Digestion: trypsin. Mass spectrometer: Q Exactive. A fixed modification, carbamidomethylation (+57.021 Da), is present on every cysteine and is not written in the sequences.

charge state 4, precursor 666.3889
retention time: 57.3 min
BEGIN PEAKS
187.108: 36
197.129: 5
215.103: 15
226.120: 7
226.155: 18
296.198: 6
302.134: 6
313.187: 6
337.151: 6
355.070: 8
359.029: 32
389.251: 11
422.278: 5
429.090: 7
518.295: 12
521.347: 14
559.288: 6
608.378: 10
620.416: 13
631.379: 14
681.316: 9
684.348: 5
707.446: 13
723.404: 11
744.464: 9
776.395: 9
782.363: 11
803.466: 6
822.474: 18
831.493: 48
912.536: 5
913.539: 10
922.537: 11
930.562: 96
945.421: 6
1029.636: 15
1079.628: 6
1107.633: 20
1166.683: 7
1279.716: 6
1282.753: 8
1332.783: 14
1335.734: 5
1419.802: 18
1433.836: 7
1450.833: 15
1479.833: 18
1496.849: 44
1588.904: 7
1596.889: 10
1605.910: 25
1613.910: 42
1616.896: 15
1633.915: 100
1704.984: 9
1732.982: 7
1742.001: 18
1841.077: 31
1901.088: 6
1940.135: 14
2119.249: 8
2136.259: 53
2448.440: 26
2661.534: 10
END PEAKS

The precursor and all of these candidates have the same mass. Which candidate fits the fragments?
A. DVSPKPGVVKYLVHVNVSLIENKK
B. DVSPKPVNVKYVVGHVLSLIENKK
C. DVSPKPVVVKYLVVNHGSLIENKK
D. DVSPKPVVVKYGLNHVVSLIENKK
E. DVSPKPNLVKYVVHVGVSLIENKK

DVSPKPVVVKYGLNHVVSLIENKK, listed as D. Match counts for b and y ions: 11 for A, 12 for B, 16 for C, 22 for D and 11 for E.

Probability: 99%
Assignments:
- 389.251: y3
- 518.295: y4
- 631.379: y5
- 744.464: y6
- 831.493: y7
- 930.562: y8
- 1029.636: y9
- 1166.683: y10
- 1450.833: y13
- 1613.910: y14
- 1742.001: y15
- 1841.077: y16
- 1940.135: y17
- 2136.259: y19
- 2448.440: y22
- 215.103: b2
- 302.134: b3
- 723.404: b7
- 822.474: b8
- 1496.849: b14
- 1633.915: b15
- 1732.982: b16
- 913.539: y8-NH3
- 1596.889: y14-NH3
- 2119.249: y19-NH3
- 1479.833: b14-NH3
- 1616.896: b15-NH3
- 1901.088: b18-H2O
- 187.108: a2
- 1605.910: a15
- 1704.984: a16
- 197.129: int PV
- 226.155: int PK
- 296.198: int PVV
- 313.187: int SPK
- 422.278: int PKPV
- 521.347: int PKPVV
- 620.416: int PKPVVV